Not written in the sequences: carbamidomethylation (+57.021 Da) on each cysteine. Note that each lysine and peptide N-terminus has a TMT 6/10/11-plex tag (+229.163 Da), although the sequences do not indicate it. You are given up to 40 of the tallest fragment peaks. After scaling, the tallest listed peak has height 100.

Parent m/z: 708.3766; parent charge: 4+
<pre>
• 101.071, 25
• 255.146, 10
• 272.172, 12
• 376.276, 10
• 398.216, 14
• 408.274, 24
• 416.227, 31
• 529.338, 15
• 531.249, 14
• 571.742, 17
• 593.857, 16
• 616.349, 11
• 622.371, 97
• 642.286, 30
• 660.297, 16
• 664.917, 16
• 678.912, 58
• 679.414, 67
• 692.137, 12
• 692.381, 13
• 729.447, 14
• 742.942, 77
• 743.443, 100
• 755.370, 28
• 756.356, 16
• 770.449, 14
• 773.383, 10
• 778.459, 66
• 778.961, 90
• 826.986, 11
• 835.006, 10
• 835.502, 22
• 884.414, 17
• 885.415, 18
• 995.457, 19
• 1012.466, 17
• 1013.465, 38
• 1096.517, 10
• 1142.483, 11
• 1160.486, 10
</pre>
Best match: LKDLEEGIQALMQELEDGSPR as its M+1 isotope, 60%; or LKDLEEGIQALMQ(deam)ELEDGSPR, 15%; or LKDLEEGIQ(deam)ALMQELEDGSPR, 10%
Protein's organism: Rattus norvegicus
Peak assignments, assuming the first: b9++ M+1 743.443, b7++ 622.371, b10++ M+1 778.961, b9++ 742.942, b8++ M+1 679.414, b10++ 778.459, b8++ 678.912, y9-NH3 1013.465, y4 416.227, y6-H2O 642.286, y7-H2O 755.370, Imm-Q 101.071, b3++ 408.274, b11++ M+1 835.502, y8-H2O M+1 885.415, y8-H2O 884.414, y9-H2O 1012.466, y6 660.297, b6++ 593.857, y7-NH3 756.356, b5++ 529.338, y4-H2O 398.216, y5 531.249, y2 272.172, b11++ 835.006, y2-NH3 255.146, y7 773.383

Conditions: Sample: Rattus norvegicus. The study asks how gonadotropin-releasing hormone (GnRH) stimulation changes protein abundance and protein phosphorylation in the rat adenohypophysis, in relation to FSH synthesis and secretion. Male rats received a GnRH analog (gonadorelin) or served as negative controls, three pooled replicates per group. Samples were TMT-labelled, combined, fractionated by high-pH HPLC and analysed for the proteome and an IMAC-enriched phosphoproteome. Conditions of this sample: material: adenohypophysis; multiplexed conditions: negative control and GnRH (gonadorelin) treated. The proteins were cleaved with trypsin. These are HCD spectra acquired on Q Exactive HF.